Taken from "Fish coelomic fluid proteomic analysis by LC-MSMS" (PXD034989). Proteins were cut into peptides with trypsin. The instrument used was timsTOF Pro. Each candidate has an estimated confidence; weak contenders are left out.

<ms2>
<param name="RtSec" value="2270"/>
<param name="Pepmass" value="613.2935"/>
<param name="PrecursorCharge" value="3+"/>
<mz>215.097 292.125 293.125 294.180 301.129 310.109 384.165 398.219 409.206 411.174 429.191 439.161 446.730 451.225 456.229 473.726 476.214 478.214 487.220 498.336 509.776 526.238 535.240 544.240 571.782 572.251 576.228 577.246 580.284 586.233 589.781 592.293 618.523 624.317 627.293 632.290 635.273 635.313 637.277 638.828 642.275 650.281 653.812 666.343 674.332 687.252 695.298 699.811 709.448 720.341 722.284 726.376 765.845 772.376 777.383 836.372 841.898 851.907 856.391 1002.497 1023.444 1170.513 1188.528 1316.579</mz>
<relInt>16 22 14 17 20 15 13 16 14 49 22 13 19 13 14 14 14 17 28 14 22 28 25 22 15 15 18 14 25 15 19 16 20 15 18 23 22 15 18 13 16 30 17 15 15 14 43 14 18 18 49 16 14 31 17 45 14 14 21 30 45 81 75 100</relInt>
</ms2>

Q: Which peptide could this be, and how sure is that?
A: HYQM[Oxidation]FIHNTQVEFK (confidence 99%)

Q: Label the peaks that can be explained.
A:
215.097: b3++
294.180: y2
301.129: b2
398.219: int FIH
411.174: b3-H2O
429.191: b3
439.161: int YQM[Oxidation]
478.214: b7-H2O++
487.220: b7++
535.240: b8-H2O++
544.240: b8++
586.233: int YQM[Oxidation]F
650.281: b10-NH3++
699.811: b11-NH3++
772.376: b6-CH4SO
836.372: b6
841.898: y13-H2O++
1002.497: y8
1170.513: b9-H2O
1188.528: b9
1316.579: b10

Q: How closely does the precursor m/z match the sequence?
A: Calculated m/z: 613.2945; error: -1.7 ppm.

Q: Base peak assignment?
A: The ion b10 accounts for m/z 1316.579: the first 10 residues (HYQMFIHNTQ), charge 1+.